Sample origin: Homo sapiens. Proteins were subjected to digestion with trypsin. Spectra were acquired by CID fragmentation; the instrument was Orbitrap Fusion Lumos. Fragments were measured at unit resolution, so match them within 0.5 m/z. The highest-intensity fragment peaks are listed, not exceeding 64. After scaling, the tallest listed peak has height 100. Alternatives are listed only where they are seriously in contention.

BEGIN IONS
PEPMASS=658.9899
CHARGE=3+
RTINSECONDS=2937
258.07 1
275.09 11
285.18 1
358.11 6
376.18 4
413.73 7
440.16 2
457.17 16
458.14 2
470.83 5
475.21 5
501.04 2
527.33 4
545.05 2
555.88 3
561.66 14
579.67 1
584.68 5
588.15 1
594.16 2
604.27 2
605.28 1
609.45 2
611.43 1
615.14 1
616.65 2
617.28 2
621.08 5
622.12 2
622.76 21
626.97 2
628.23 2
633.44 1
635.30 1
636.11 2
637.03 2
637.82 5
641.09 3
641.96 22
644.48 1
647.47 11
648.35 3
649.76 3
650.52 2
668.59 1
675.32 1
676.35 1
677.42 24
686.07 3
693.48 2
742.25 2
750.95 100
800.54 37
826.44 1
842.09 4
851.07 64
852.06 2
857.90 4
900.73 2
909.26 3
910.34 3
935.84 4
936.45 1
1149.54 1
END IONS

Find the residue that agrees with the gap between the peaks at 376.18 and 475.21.
Peak-to-peak difference 99.03; matches valine (V), residue mass 99.07.

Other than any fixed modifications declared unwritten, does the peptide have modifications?
Yes, the peptide carries carbamidomethylation on C2 and a TMT 6/10/11-plex tag on K15.

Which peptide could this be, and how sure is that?
NC[+57.0215]TVFANDLNPESHK[+229.1629] (0.99)

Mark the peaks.
y11++ (750.95); y13++ (851.07); y12++ or b14++ (800.54); y10++ (677.42); y9++ (641.96); b4-H2O (457.17); y13-H2O+++ (561.66); b2 (275.09); y5++ (413.73); b3-H2O (358.11); b4 (475.21); y6++ (470.83); b3 (376.18); y7++ (527.33); y13-H2O++ (842.09); b10 (1149.54)